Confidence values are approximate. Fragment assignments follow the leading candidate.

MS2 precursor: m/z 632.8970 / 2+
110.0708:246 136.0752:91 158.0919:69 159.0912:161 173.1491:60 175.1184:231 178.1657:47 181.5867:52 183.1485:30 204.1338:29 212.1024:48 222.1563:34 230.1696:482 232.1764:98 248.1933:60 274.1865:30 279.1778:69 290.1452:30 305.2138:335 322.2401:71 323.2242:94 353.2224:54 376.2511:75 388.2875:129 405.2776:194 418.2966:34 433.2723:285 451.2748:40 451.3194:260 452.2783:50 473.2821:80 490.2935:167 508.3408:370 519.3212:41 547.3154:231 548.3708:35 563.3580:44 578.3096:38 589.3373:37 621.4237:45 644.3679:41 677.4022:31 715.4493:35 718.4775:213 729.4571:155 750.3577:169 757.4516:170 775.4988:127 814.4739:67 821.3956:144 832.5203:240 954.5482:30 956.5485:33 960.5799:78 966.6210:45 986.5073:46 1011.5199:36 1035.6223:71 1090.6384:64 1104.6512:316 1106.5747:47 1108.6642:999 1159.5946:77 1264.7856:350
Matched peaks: 508.3408 y2, 1264.7856 prec, 305.2138 whole tag, 433.2723 b1, 451.3194 y1, 832.5203 y6, 547.3154 b3, 718.4775 y4, 405.2776 a1, 757.4516 b5, 490.2935 b2, 729.4571 a5, 775.4988 y5, 814.4739 b6, 212.1024 int(GGP), 621.4237 y3, 644.3679 b4, 519.3212 a3
Peptide call: (+304.21)-QGGPLGK(+304.21)
ID confidence: 99%
Molecular formula: C44[13C]14H99N11[15N]4O15
Calculated monoisotopic mass: 1263.7796 Da
Error: -0.1 ppm
Bond coverage: 6 of 6
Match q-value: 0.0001
Protein match: Suppressor of SWI4 1 homolog (Ppan, Q91YU8)

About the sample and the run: The sample was taken from Mus musculus. Peptides were produced with trypsin as the protease. Which instrument? Orbitrap Fusion Lumos.